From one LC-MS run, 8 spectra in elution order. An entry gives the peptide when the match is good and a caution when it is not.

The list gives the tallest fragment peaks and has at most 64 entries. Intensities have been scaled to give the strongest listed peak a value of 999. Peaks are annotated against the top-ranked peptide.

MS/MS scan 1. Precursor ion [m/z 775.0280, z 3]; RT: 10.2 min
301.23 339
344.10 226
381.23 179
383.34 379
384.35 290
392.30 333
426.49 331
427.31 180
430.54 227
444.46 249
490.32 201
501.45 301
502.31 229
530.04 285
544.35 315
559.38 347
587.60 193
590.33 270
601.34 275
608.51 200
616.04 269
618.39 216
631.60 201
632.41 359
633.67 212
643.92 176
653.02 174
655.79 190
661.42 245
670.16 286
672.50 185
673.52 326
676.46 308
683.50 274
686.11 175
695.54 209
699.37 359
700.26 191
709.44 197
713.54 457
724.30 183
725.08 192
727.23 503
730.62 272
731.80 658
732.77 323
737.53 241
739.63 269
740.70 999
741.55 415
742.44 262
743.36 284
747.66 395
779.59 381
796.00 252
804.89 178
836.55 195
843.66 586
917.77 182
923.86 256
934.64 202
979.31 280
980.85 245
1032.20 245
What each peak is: y4 (490.32), y5 (618.39), y7 (843.66), b2 (301.23), b5 (699.37), b6 (836.55), b8++ (544.35), b9++ (608.51), b10++ (672.50), b11++ (740.70), b14++ (917.77), y5-NH3 (601.34), b5 isotope (700.26)
Potential peptides:
1. YHNHFHHNQQHPQQPM[+15.9949]VK [98%]

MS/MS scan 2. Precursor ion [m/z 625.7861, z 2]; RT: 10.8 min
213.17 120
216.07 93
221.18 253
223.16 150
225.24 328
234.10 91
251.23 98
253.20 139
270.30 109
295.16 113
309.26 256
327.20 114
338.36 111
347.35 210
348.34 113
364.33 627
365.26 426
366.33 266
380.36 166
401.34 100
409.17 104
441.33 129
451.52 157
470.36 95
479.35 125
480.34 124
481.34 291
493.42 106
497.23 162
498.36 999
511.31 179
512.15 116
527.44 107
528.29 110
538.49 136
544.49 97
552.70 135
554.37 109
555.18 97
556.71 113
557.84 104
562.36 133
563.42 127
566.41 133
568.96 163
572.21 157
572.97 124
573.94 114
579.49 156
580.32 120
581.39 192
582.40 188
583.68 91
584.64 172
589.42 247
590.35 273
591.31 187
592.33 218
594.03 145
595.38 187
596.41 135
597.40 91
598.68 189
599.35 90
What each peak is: y4 (528.29), b2 (251.23), a2 (223.16)
Potential peptides:
1. HIDELDDHEK [90%]

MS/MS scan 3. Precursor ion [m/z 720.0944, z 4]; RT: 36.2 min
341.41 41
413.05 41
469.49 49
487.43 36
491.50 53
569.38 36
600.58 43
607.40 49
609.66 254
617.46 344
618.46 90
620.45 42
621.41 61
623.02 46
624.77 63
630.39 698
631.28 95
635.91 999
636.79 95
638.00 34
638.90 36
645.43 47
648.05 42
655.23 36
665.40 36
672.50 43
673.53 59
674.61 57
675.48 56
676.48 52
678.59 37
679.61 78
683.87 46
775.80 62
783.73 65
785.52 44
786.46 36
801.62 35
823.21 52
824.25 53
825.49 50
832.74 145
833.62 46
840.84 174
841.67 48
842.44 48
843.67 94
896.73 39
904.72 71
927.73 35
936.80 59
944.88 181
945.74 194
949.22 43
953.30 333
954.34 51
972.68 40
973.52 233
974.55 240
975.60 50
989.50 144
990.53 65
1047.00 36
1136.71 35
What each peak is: y5 (620.45), y10++ (609.66), y14++ (832.74), y16++ (944.88), y16+++ (630.39), y18++ (1047.00), b8 (842.44), b9 (989.50), b9 isotope (990.53)
Potential peptides:
1. FHNSNNAGM[+15.9949]PQNQGFPPQFKPYQGR [65%]
2. FHNSNNAGMPQNQGFPPQFKP[+15.9949]YQGR [10%]
3. FHNSNNAGMPQNQGFPP[+15.9949]QFKPYQGR [5%]
The fragments leave the site open.

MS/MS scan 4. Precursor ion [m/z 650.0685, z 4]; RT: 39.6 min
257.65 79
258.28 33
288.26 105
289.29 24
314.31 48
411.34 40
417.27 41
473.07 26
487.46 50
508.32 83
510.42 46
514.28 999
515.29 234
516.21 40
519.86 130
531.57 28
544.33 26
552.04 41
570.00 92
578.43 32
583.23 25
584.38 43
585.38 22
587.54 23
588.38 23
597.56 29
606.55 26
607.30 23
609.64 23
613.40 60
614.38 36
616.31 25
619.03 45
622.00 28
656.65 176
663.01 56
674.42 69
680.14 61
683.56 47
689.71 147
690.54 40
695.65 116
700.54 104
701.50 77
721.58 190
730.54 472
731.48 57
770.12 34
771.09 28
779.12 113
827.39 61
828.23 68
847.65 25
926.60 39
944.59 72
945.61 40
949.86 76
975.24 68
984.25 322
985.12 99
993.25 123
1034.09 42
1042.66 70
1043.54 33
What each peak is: y2 (288.26), y3 (417.27), y4 (514.28), y5 (613.40), y6 (700.54), y7 (847.65), y8 (944.59), y10++ (570.00), b13++ (730.54), b14++ (779.12), b14+++ (519.86), b15++ (827.39), b18++ (993.25), b19++ (1042.66), b19+++ (695.65), y8-H2O (926.60), b13-H2O++ (721.58), b18-H2O++ (984.25), y4 isotope (515.29), y8 isotope (945.61)
Potential peptides:
1. EGPHQPIGNDHYNPPPFSVPEIR [90%]

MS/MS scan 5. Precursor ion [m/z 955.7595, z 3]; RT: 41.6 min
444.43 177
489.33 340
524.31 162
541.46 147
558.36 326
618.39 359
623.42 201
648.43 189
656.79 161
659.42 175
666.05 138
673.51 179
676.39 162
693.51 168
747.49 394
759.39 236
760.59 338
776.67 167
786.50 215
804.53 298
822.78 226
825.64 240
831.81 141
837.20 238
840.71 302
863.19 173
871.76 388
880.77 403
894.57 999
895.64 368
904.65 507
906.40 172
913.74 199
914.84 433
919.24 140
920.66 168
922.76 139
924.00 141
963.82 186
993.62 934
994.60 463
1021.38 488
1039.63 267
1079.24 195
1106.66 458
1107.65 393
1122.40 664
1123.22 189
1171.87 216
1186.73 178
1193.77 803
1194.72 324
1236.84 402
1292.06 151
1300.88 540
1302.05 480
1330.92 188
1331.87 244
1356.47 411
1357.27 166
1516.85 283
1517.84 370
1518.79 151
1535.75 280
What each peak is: y4 (489.33), y5 (618.39), y6 (747.49), y7 (894.57), y8 (993.62), y9 (1106.66), y10 (1193.77), y11 (1330.92), y11++ (666.05), y13 (1516.85), y14++ (840.71), y16++ (963.82), y17++ (1021.38), y19++ (1122.40), y20++ (1171.87), y22++ (1300.88), b4 (524.31), b5 (623.42), b9 (1039.63), b10 (1186.73), b13 (1535.75), b14++ (837.20), b14+++ (558.36), b15++ (880.77), b6-NH3 (693.51), y7 isotope (895.64), y8 isotope (994.60), y9 isotope (1107.65), y10 isotope (1194.72)
Potential peptides:
1. HQEEVSDDVFYGEHSIVFEEAENR [99%]

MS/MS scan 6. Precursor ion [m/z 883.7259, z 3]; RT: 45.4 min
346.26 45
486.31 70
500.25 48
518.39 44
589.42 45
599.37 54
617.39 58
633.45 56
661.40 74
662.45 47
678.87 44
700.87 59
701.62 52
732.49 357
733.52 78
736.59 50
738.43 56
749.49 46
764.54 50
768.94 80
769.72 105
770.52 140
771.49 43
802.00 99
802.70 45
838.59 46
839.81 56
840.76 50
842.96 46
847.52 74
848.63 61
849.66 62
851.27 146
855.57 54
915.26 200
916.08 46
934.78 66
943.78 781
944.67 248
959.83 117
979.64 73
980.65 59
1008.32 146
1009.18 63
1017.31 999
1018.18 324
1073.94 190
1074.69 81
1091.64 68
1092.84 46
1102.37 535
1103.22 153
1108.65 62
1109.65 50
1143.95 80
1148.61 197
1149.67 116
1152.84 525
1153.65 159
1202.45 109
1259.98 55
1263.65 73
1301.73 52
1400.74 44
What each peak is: y5 (661.40), y6 (732.49), y7 (847.52), y9 (1091.64), y10 (1148.61), y11 (1263.65), y12 (1400.74), y12++ (700.87), y13++ (769.72), y14++ (842.96), y16++ (915.26), y17++ (943.78), y18++ (1017.31), y19++ (1073.94), y20++ (1102.37), y21++ (1152.84), y22++ (1202.45), y22+++ (802.00), b3 (346.26), b6 (617.39), b7 (764.54), b18++ (959.83), y18-H2O++ (1008.32), b5-H2O (486.31), b6-H2O (599.37), y9-NH3 or b20++ (1074.69), y21-H2O++ or y21-NH3++ (1143.95), y6 isotope (733.52), y9 isotope (1092.84), y10 isotope (1149.67)
Potential peptides:
1. MDVTGLFGGSFHHDGPFDAC[+57.0215]TPQR [99%]

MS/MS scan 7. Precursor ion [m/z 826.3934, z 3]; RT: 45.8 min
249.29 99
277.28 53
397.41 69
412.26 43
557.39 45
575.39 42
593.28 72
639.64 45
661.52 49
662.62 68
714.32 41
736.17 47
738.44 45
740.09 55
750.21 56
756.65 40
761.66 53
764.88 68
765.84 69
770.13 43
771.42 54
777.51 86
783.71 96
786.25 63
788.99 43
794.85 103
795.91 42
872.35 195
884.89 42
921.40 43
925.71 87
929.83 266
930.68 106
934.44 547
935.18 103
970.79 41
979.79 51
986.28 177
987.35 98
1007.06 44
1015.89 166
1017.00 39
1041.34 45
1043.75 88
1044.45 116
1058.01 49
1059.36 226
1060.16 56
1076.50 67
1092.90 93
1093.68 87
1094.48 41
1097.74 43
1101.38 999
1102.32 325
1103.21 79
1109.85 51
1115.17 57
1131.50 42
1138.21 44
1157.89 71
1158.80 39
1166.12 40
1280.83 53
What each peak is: y3 (397.41), y14++ (872.35), y15++ (929.83), y16++ (986.28), y17++ (1043.75), y18++ (1101.38), b2 (277.28), b19++ (1166.12), y8-H2O (934.44), a2 (249.29)
Potential peptides:
1. YLDDIDTMYHEESQNLIHLK [90%]

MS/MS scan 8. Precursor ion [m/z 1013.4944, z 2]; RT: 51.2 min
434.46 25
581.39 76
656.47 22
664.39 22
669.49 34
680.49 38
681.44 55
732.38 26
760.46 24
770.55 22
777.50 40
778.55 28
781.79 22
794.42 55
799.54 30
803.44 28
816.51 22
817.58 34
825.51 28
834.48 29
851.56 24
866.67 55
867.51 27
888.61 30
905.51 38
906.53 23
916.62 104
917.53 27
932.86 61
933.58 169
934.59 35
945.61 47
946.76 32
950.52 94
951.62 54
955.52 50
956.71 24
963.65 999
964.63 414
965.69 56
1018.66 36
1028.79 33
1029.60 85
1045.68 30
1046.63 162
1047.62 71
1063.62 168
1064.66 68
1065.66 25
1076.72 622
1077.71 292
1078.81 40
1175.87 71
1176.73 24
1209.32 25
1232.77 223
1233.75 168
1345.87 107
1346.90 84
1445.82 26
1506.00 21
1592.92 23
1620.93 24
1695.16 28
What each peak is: y3 (434.46), y4 (581.39), y5 (680.49), y8 (963.65), y9 (1076.72), y10 (1175.87), y11 (1232.77), y12 (1345.87), y13 (1506.00), b5 (681.44), b6 (794.42), b7 (851.56), b8 (950.52), b9 (1063.62), b13 (1445.82), b14 (1592.92), y8-H2O (945.61), b5-NH3 (664.39), b6-NH3 (777.50), b7-NH3 (834.48), b8-NH3 (933.58), b9-H2O (1045.68), b9-NH3 (1046.63), b8-NH3 isotope (934.59), y8-H2O isotope (946.76), b8 isotope (951.62), y8 isotope (964.63), b9-NH3 isotope (1047.62), b9 isotope (1064.66), y9 isotope (1077.71), y10 isotope (1176.73), y11 isotope (1233.75), y12 isotope (1346.90)
Potential peptides:
1. YNENC[+57.0215]LGVLPGEVFTWK [99%]

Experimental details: Derived from Saccharomyces cerevisiae. The study screens for substrates of the yeast ubiquitin ligase Hrt3 (F-box subunit of the SCF complex) by combining SILAC quantitative proteomics with Hrt3 overexpression and knockout. Light- and heavy-labelled cultures are mixed, and ubiquitin conjugates or total lysates are separated by SDS-PAGE into gel slices for LC-MS/MS. Sample details: material: cells; medium: synthetic complete medium (SILAC light/heavy); time: early logarithmic phase. The sample was digested using trypsin. Instrument: LTQ Orbitrap Velos, CID. Low-resolution MS/MS; allow 0.5 m/z on fragment masses.